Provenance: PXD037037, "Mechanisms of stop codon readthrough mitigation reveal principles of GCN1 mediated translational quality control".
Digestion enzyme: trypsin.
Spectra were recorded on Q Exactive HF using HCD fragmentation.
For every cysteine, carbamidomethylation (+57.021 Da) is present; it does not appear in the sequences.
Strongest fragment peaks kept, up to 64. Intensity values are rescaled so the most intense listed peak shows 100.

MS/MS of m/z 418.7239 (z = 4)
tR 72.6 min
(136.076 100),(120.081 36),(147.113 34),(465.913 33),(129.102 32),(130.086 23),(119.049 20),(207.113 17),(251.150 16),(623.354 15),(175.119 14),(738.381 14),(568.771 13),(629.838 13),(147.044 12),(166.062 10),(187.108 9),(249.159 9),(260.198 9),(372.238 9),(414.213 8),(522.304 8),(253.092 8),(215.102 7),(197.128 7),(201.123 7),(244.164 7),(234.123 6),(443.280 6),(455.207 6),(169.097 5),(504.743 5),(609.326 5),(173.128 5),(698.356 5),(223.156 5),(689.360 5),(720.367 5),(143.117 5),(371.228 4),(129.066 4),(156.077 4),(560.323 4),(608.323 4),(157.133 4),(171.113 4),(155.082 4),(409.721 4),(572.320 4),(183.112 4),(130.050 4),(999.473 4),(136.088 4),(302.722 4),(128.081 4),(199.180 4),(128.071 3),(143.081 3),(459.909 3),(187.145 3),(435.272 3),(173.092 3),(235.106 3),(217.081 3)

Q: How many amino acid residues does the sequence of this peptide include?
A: The peptide has 13 residues.

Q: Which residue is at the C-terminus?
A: Lysine, written K.

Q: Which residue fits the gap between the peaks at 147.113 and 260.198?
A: The step is 113.085; leucine or isoleucine (L/I) has residue mass 113.084 and matches it.

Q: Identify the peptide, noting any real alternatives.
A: YIHDEEERLVQLK [firm]

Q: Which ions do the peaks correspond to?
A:
129.10 → y1-18
130.09 → y1-17
136.08 → imm. Y
147.11 → y1
223.16 → int. IH-28
244.16 → y4^2+
249.16 → a2
251.15 → int. IH
253.09 → int. HD
260.20 → y2
371.23 → y3-17
414.21 → b3
443.28 → y7^2+
465.91 → y11^3+
572.32 → y9^2+
629.84 → y10^2+
689.36 → y11-18^2+
698.36 → y11^2+

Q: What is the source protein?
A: Prolyl 4-hydroxylase subunit alpha-1 (dpy-18, Q10576, Caenorhabditis elegans), residues 42 to 54 (shared; other genes: 3).